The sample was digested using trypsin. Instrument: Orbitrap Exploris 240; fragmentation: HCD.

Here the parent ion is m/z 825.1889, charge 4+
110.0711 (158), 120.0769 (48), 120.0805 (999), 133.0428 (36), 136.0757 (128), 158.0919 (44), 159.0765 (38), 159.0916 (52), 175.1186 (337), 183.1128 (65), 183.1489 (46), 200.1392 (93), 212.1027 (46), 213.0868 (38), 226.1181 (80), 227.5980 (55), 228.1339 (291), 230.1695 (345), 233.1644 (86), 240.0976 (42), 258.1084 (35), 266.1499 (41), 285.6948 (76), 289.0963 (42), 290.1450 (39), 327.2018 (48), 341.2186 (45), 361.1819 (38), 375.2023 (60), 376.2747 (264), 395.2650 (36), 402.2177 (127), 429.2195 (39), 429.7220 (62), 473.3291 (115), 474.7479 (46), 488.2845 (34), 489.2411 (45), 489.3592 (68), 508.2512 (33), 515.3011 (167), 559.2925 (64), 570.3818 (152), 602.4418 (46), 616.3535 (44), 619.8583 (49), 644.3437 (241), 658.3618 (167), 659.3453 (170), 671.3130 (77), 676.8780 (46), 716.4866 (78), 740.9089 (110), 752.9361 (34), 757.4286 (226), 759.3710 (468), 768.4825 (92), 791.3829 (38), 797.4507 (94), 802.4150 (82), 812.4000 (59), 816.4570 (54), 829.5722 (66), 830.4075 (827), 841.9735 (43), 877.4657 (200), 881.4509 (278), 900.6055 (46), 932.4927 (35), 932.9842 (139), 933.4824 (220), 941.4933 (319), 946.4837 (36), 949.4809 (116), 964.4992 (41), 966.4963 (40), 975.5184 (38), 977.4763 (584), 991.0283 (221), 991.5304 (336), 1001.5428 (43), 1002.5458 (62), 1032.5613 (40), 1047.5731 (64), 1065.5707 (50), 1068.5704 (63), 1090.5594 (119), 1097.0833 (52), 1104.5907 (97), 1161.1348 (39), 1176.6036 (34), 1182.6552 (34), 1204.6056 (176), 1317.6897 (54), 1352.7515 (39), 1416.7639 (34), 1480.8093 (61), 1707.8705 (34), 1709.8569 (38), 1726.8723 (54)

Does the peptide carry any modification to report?
Yes (a TMT 6/10/11-plex tag on the N-terminus, deamidation on N5, carbamidomethylation on C13 and a TMT 6/10/11-plex tag on K17).

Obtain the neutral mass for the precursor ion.
Multiplying (m/z − 1.00728) by 4 gives a neutral mass of 3296.726 Da.

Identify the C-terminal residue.
Arginine (R)

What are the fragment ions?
[(120.0805, "immonium F"), (133.0428, "immonium C(cam)"), (136.0757, "immonium Y"), (158.0919, "y1-NH3"), (175.1186, "y1"), (200.1392, "int(LN-CO)"), (228.1339, "int(LN)"), (230.1695, "cleaved tag"), (289.0963, "int(QC(+57.02))"), (290.1450, "y2"), (327.2018, "int(NLV)"), (341.2186, "int(LNL)"), (361.1819, "y3"), (375.2023, "int(FLN)"), (402.2177, "b2"), (488.2845, "int(FLNL)"), (508.2512, "y4"), (515.3011, "b3"), (616.3535, "a4"), (619.8583, "y8^2"), (644.3437, "b4"), (671.3130, "y5"), (676.8780, "y9^2"), (740.9089, "y10^2"), (759.3710, "b5"), (797.4507, "y11^2"), (802.4150, "a6"), (812.4000, "b6-H2O"), (830.4075, "b6"), (877.4657, "y12^2"), (881.4509, "y7"), (932.4927, "y13-H2O^2"), (932.9842, "y13-NH3^2"), (933.4824, "y13-NH3^2 M+1"), (941.4933, "y13^2"), (949.4809, "a7"), (977.4763, "b7"), (991.0283, "y14^2"), (991.5304, "y14^2 M+1"), (1047.5731, "y15^2"), (1090.5594, "b8"), (1104.5907, "y16^2"), (1161.1348, "y17^2"), (1176.6036, "a9"), (1204.6056, "b9"), (1317.6897, "b10"), (1352.7515, "y9"), (1416.7639, "b11"), (1480.8093, "y10")]

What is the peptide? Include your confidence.
* (+229.16)-GDLEN(+0.98)AFLNLVQC(+57.02)IQNK(+229.16)PLYFADR (confidence 0.99)